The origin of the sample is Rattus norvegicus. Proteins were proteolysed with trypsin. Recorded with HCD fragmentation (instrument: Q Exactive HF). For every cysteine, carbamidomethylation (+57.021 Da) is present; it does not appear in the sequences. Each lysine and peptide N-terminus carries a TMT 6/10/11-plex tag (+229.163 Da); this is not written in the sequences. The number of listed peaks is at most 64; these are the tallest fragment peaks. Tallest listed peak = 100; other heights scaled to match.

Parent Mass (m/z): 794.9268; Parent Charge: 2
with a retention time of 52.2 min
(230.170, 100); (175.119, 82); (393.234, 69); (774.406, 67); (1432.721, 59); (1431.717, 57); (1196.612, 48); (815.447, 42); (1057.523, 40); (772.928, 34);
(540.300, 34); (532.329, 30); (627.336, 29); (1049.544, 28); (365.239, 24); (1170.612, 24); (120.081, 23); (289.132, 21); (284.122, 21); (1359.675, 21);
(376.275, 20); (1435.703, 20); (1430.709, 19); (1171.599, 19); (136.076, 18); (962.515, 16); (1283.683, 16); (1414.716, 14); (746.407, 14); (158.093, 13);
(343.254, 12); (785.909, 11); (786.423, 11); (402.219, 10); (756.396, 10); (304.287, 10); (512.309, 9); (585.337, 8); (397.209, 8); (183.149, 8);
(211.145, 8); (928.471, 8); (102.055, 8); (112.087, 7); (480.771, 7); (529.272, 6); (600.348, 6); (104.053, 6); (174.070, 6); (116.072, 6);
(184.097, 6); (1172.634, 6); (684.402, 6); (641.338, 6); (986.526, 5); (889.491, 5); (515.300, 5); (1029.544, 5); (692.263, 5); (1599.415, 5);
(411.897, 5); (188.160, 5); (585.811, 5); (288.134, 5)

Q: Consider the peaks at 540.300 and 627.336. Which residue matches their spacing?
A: Observed difference: 87.036. Matching residue: serine (S). Residue mass: 87.032.

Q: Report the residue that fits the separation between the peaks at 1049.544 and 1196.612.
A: Observed difference: 147.068. Matching residue: phenylalanine (F). Residue mass: 147.068.

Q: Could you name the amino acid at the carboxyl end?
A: R, arginine.

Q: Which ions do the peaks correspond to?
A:
175.119	y1 +R
532.329	y4 +LLM
815.447	y7 +PGE
962.515	y8 +F
1049.544	y9 +S
1196.612	y10 +F
393.234	b1 +Y
540.300	b2 +F
627.336	b3 +S
774.406	b4 +F
928.471	b6 +PG
1057.523	b7 +E
1170.612	b8 +L
1283.683	b9 +L
1414.716	b10 +M
158.093	y1-NH3
289.132	y2-NH3
402.219	y3-NH3
515.300	y4-NH3
756.396	b4-H2O
365.239	a1
512.309	a2
746.407	a4
785.909	precursor-H2O²⁺
786.423	precursor-NH3²⁺
284.122	internal PGE
397.209	internal PGEL
641.338	internal PGELLM
102.055	imm(E)
104.053	imm(M)
112.087	imm(R-NH3)
120.081	imm(F)
136.076	imm(Y)
230.170	whole tag

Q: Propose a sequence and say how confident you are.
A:
1. YFSFPGELLMR	very strong

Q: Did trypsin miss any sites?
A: There are none.

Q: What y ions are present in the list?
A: y1, y4, y7, y8, y9 and y10.

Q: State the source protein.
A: Excitatory amino acid transporter 4 (Slc1a6, O35921), residues 85 to 95; the same sequence is also encoded elsewhere (other genes: 1).

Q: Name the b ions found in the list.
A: b1, b2, b3, b4, b6, b7, b8, b9 and b10.